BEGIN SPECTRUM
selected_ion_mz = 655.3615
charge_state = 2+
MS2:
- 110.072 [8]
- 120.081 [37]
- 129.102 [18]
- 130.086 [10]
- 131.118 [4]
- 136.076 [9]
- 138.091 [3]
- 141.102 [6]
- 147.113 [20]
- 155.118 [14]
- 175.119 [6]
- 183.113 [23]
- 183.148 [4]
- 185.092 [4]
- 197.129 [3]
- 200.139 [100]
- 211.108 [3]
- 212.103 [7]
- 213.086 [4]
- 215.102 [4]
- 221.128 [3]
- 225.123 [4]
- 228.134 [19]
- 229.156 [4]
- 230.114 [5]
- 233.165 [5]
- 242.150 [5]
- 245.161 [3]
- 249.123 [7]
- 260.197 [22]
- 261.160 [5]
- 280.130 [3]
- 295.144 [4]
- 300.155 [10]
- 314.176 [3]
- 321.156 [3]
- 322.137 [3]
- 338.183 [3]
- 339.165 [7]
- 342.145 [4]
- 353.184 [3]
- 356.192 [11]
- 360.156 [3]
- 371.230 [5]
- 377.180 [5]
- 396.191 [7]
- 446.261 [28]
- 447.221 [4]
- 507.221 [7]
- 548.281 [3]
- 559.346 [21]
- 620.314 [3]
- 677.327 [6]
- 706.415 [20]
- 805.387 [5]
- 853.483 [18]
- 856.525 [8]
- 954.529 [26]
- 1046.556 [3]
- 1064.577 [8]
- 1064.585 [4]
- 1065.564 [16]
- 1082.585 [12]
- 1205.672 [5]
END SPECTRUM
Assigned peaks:
120.081 → F immonium
129.102 → y1-18
130.086 → y1-17
147.113 → y1
200.139 → a2
211.108 → b2-17
212.103 → QT-18 internal
221.128 → TF-28 internal
228.134 → b2
230.114 → QT internal
233.165 → FL-28 internal
242.150 → LQ internal
249.123 → TF internal
260.197 → y2
261.160 → FL internal
295.144 → FF internal
300.155 → LGE internal
338.183 → b3-18
339.165 → b3-17
356.192 → b3
371.230 → y3-18
377.180 → QTF internal
396.191 → TFF internal
446.261 → y4
447.221 → FLGE internal
559.346 → y5
706.415 → y6
853.483 → y7
954.529 → y8
1064.577 → y9-18
1065.564 → y9-17
1082.585 → y9
Ranked matches:
#1 NLQTFFLGELK (99%)
Modified residues: none
Elemental formula: C62H96N14O17
Calculated mass: 1308.7078 Da
Precursor mass error: +0.5 ppm
Backbone bonds with an ion: 8 of 10
Organism: Spodoptera frugiperda
Measured neutral mass: 1308.708 Da

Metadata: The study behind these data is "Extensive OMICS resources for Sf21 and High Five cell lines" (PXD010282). Organisms in this study: Spodoptera frugiperda and Trichoplusia ni. Sample conditions: strain: Sf21; material: cells; extract: tryptic peptides, high pH reversed-phase prefractionated; method: MaxQuant Andromeda peak list, HCD FTMS. The sample was digested using trypsin. Processing: isotope clusters collapsed and converted to charge 1; other peaks left as measured.